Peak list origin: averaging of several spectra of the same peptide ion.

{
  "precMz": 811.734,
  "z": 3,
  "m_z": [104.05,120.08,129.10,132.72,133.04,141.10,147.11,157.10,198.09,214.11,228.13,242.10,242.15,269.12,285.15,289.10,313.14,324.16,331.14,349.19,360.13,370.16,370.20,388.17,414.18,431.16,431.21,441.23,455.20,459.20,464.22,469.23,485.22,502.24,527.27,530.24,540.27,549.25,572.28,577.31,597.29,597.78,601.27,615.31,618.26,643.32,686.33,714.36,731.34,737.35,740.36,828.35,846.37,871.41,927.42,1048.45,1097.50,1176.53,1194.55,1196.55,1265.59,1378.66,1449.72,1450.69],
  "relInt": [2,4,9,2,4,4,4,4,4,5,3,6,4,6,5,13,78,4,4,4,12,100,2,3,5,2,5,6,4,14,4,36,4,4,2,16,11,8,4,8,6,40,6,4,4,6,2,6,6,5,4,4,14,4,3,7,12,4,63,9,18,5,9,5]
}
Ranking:
1. (prop)-ELAGVAGC(cam)AVAIAPPEMYIDMAK [high, 99%]
Chemical formula: C107H173N25O33S3
Explained intensity: 39%
Cleavages seen: 12 of 22
Species: Escherichia coli
Stretches of unproven order: E1-A3, G4-V10, P15-E16, M21-A22
Matched peaks:
y1	147.11
y3	349.19
y4	464.22
y5	577.31
y6	740.36
y7	871.41
y9	1097.50
y9^2+	549.25
y10	1194.55
y10^2+	597.78
y11	1265.59
y12	1378.66
y13	1449.72
b3	370.20
y1-H2O	129.10
y10-H2O	1176.53
int. AGV	228.13
int. LAG	242.15
int. AGC(cam)	289.10
int. PPE	324.16
int. C(cam)AV	331.14
int. AGC(cam)A	360.13
int. VAGC(cam)	388.17
int. PPEM	455.20
int. PPEMY	618.26
int. PPEMYI	731.34
imm(M)	104.05
imm(C(cam))	133.04

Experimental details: Origin (species): Escherichia coli. Fragment ions were generated by HCD.